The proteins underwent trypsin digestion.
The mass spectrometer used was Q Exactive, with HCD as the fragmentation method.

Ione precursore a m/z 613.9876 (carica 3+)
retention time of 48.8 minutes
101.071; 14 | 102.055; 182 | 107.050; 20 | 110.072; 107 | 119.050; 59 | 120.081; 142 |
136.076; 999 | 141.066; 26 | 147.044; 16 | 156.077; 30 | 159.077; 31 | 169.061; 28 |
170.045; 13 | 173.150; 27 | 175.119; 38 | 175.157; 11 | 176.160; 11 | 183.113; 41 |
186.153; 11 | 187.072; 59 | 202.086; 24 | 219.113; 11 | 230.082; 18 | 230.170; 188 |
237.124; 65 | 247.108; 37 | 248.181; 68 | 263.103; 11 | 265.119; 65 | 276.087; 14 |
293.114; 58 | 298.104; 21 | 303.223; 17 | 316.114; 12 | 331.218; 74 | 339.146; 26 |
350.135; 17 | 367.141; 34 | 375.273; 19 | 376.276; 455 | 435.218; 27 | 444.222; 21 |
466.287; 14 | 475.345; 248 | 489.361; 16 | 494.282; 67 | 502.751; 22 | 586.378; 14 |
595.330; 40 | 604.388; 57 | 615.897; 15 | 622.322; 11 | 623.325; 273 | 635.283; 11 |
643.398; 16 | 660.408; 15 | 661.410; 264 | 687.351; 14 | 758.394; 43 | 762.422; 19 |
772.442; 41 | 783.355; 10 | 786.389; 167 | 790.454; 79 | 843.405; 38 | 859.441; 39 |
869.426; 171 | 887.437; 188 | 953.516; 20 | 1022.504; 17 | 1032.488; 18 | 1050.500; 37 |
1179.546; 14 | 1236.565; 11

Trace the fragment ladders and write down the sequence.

From precursor m/z 613.9876 and charge 3+, the neutral mass comes to 1838.941 Da.

y series, C-terminal end first, starting from the mass of water plus a proton (19.018):
y1 376.276: +357.258 = K(+229.16)
y2 475.345: +99.069 = V
y3 604.388: +129.043 = E
y4 661.410: +57.022 = G
y5 790.454: +129.044 = E
y6 953.516: +163.062 = Y
Gap from the last y ion to MH+: 886.43 = residues not identified by this step

b ladder from the N-terminus, baseline proton = 1.007:
b1 331.218: +330.211 = T with the terminal +229.16
b2 494.282: +163.064 = Y
b3 623.325: +129.043 = E
b4 786.389: +163.064 = Y
b5 887.437: +101.048 = T
b6 1050.500: +163.063 = Y
b7 1179.546: +129.046 = E
b8 1236.565: +57.019 = G
Difference between MH+ less water and the last b ion: 585.37 = residues not identified by this step

The matched sequence, [TMT6plex]-TYEYTYEGEVK[TMT6plex], has a theoretical mass of 1838.934 Da.

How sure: 0.99
Peaks accounted for:
imm(E) 102.055
imm(Y) 136.076
int EG-CO 159.077
int EG-H2O 169.061
int EG 187.072
tag ion 230.170
int YT-CO 237.124
int YT-H2O 247.108
int YT 265.119
int YE 293.114
int EGE-H2O 298.104
a1 303.223
int EGE 316.114
b1 331.218
int YEG 350.135
y1 376.276
a2 466.287
y2 475.345
b2 494.282
y3-H2O 586.378
a3 595.330
y3 604.388
b3 623.325
y4-H2O 643.398
y4 661.410
a4 758.394
y5-H2O 772.442
b4 786.389
y5 790.454
a5 859.441
b5-H2O 869.426
b5 887.437
y6 953.516
a6 1022.504
b6-H2O 1032.488
b6 1050.500
b7 1179.546
b8 1236.565